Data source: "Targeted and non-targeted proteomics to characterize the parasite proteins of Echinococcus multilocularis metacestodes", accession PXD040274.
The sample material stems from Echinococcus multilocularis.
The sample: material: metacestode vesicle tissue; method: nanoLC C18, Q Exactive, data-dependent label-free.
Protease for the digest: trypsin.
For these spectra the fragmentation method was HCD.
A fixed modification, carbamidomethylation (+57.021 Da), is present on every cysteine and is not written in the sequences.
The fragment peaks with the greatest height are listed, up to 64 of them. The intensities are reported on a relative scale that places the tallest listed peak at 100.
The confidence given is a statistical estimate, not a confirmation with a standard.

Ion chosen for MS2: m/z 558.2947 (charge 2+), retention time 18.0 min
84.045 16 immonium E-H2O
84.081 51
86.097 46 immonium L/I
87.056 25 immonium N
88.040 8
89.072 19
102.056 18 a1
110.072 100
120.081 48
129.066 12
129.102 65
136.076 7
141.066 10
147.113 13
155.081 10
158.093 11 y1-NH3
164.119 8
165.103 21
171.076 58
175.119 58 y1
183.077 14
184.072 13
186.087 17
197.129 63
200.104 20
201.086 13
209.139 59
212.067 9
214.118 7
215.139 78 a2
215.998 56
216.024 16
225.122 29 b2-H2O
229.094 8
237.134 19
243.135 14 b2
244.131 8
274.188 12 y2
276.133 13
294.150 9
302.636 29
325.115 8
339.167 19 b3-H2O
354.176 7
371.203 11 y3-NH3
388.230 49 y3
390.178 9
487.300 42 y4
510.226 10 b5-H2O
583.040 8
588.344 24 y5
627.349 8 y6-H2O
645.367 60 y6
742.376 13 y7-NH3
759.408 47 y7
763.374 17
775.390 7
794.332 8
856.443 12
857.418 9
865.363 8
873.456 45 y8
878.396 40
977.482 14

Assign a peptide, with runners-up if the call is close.
* ELNNGTVNVR	0.99

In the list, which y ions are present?
y1, y2, y3, y4, y5, y6, y7 and y8.